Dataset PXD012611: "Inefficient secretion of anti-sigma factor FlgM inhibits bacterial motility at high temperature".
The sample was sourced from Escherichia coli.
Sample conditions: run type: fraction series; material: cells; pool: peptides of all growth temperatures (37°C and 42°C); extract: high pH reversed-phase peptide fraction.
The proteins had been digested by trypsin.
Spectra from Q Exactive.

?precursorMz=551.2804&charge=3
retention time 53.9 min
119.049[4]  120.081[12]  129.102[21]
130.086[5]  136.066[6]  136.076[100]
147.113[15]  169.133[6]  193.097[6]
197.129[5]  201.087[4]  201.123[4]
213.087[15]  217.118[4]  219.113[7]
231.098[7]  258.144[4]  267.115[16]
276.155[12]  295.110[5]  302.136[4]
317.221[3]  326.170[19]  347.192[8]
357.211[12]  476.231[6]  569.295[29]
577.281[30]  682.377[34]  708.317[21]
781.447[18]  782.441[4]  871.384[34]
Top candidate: KDLPDLVYMTEAEK (very high)
Formula: C73H118N16O25S
Bonds covered: 10 of 13
Protein: Protein translocase subunit SecA (secA, Q8X996)
Residues: 421-434
Marked peaks: 129.102: y1-H2O, 130.086: y1-NH3, 136.076: imm. Y, 147.113: y1, 201.087: int EA, 213.087: int PD, 231.098: int TE, 258.144: y2-H2O, 267.115: int YM-CO, 276.155: y2, 295.110: int YM, 302.136: int TEA, 326.170: int DLP, 347.192: y3, 357.211: b3, 476.231: y4, 569.295: b5, 577.281: y5, 682.377: b6, 708.317: y6, 781.447: b7, 871.384: y7